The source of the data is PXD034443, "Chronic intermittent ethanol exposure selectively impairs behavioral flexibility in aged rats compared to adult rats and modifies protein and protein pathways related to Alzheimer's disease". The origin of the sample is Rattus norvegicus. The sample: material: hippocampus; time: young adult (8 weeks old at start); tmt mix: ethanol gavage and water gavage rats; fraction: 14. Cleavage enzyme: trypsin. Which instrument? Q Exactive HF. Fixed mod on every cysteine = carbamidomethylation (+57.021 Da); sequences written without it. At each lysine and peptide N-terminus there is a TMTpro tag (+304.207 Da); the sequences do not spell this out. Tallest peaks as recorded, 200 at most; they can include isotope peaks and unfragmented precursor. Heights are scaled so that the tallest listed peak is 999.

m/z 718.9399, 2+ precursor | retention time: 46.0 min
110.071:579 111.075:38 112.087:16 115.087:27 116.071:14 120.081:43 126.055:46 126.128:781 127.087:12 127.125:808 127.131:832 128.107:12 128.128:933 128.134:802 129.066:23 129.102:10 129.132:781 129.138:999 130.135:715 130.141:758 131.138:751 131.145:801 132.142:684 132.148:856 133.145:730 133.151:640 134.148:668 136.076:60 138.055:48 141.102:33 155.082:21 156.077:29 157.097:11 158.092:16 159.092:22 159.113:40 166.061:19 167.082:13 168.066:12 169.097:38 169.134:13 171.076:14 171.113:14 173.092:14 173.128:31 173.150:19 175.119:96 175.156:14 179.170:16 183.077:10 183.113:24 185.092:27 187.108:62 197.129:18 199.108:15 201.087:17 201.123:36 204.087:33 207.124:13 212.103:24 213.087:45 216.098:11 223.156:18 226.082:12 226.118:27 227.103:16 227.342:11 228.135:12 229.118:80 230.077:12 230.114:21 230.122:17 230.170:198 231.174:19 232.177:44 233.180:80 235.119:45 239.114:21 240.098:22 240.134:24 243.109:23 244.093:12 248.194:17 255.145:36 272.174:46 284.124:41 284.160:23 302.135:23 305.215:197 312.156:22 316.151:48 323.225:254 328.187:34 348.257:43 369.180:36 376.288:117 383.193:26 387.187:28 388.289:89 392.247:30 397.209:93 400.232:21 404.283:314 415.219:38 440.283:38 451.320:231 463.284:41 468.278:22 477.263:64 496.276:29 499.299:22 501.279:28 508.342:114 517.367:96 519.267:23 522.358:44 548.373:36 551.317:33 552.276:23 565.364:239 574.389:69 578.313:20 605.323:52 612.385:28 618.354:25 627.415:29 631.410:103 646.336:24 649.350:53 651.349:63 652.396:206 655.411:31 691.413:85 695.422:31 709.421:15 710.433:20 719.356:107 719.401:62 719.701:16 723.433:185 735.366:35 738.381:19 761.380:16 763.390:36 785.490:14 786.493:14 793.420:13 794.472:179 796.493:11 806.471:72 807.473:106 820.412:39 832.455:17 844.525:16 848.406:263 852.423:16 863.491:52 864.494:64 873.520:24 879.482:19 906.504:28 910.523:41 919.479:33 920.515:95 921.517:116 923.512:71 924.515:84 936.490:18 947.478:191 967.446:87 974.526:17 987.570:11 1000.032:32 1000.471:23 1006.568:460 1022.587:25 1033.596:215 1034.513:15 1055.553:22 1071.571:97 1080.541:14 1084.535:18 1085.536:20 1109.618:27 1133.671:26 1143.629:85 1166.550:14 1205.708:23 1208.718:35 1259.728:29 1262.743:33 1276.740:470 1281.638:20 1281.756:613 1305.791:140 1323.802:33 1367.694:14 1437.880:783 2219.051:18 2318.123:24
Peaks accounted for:
451.320 → y1
508.342 → y2
565.364 → y3
652.396 → y4
709.421 → y5
806.471 → y6
863.491 → y7
920.515 → y8
1033.596 → y9
404.283 → b1
517.367 → b2
574.389 → b3
631.410 → b4
785.490 → b6
691.413 → y5-H2O
376.288 → a1
710.433 → parent-NH3++
212.103 → GGP internal
228.135 → LGG internal
305.215 → cleaved tag
126.128 → reporter ion
127.125 → reporter ion
127.131 → reporter ion
128.128 → reporter ion
128.134 → reporter ion
129.132 → reporter ion
129.138 → reporter ion
130.135 → reporter ion
130.141 → reporter ion
131.138 → reporter ion
131.145 → reporter ion
132.142 → reporter ion
132.148 → reporter ion
133.145 → reporter ion
133.151 → reporter ion
134.148 → reporter ion
Peptide candidates:
  VLGGPGSGGK | 99%
Modified residues: only the fixed ones; Monoisotopic mass: 1435.8644 Da; Precursor error: +0.6 ppm; Cleavages seen: 9 of 9; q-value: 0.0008; Protein: Zinc finger, SWIM-type containing 8 (Zswim8, A0A8I6B124); Organism: Rattus norvegicus; Observed mass: 1435.865 Da